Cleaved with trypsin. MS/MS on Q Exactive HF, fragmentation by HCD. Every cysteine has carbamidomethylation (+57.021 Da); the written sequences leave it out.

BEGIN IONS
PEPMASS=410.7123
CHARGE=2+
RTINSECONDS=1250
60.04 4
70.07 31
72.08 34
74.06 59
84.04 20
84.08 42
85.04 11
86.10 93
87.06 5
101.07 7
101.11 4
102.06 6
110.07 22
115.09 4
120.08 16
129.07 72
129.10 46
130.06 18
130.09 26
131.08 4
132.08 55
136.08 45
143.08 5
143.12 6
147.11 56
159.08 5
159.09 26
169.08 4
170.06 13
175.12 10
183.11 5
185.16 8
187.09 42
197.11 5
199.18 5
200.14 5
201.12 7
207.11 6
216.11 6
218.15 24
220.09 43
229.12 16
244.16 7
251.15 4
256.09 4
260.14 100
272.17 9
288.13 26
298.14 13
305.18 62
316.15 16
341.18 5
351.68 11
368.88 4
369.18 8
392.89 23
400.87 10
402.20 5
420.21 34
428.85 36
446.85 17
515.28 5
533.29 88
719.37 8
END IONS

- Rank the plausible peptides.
  TWLDSAK (confidence 99%)

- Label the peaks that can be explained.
  60.04 (imm S), 74.06 (a1), 84.08 (imm K-NH3), 86.10 (imm L/I), 101.11 (imm K), 129.10 (y1-H2O), 130.09 (y1-NH3), 131.08 (int SA-CO), 147.11 (y1), 159.08 (int SA), 159.09 (imm W), 200.14 (y2-H2O), 201.12 (y2-NH3), 218.15 (y2), 229.12 (int LD), 260.14 (a2), 288.13 (b2), 298.14 (int LDS-H2O), 305.18 (y3), 316.15 (int LDS), 351.68 (y6-NH3(2+)), 402.20 (prec-NH3(2+)), 420.21 (y4), 515.28 (y5-H2O), 533.29 (y5), 719.37 (y6)

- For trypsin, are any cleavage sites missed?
  None were missed.